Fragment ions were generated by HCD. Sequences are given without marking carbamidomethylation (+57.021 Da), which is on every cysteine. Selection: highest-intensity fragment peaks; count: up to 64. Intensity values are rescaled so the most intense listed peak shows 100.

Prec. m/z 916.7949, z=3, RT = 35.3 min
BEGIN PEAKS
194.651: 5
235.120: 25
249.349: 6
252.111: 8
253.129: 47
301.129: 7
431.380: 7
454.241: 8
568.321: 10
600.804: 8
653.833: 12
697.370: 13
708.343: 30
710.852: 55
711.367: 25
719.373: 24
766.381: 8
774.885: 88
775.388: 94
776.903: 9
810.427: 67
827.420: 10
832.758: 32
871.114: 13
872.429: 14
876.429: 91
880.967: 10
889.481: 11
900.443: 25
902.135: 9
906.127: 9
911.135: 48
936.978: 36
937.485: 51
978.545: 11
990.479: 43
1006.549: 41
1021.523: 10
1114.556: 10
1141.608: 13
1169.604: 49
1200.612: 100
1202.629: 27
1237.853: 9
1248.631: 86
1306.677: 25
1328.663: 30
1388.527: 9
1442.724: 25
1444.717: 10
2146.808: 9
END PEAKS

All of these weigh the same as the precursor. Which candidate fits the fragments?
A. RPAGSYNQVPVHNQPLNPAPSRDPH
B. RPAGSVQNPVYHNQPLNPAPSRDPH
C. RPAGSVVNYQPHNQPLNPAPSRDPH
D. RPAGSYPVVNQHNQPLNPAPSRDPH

Option B, RPAGSVQNPVYHNQPLNPAPSRDPH. The counts of b and y ions that match are 15 for A, 19 for B, 16 for C and 15 for D.

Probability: 99%
Explained peaks: y2-H2O = 235.120 | int HN = 252.111 | y2 = 253.129 | int YH = 301.129 | b9++ = 454.241 | b6 = 568.321 | y11++ = 600.804 | b12++ = 653.833 | y6 = 708.343 | b13++ = 710.852 | b14-NH3++ = 766.381 | b14++ = 774.885 | b14++ 13C = 775.388 | b8 = 810.427 | y8 = 876.429 | b9-H2O = 889.481 | parent-NH3+++ = 911.135 | b17++ = 936.978 | b17++ 13C = 937.485 | a10 = 978.545 | y9 = 990.479 | b10 = 1006.549 | a11 = 1141.608 | b11 = 1169.604 | y11 = 1200.612 | b23++ = 1248.631 | b12 = 1306.677 | y12 = 1328.663 | y13 = 1442.724